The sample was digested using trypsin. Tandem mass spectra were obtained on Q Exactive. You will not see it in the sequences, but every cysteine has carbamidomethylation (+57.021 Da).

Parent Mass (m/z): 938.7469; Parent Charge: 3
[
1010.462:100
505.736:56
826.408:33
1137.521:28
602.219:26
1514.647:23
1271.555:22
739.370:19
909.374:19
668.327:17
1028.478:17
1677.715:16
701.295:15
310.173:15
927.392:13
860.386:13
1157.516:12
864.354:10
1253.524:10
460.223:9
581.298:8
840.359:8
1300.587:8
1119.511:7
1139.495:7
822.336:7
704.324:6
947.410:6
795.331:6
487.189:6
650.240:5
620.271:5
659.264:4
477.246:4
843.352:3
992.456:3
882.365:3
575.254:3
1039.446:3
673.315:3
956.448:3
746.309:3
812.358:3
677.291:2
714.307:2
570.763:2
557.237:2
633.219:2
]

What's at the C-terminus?
Lysine, written K.

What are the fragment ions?
310.17 is y2 +YK | 581.30 is y5 +GDV | 668.33 is y6 +S | 739.37 is y7 +A | 826.41 is y8 +S | 1028.48 is y9 +W(ox) | 1157.52 is y10 +E | 1271.56 is y11 +N | 1514.65 is y13 +NE | 1677.72 is y14 +Y | 620.27 is b6 | 677.29 is b7 +G | 840.36 is b8 +Y | 927.39 is b9 +S | 1137.52 is b11 +PI | 1300.59 is b12 +Y | 1010.46 is y9-H2O | 505.74 is y9-H2O²⁺ | 1139.50 is y10-H2O | 1253.52 is y22-NH3²⁺ | 822.34 is b8-H2O | 909.37 is b9-H2O | 1119.51 is b11-H2O | 812.36 is a8

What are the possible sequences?
1) YGANVDGYSPIYNENEW(ox)SASGDVYK, 0.90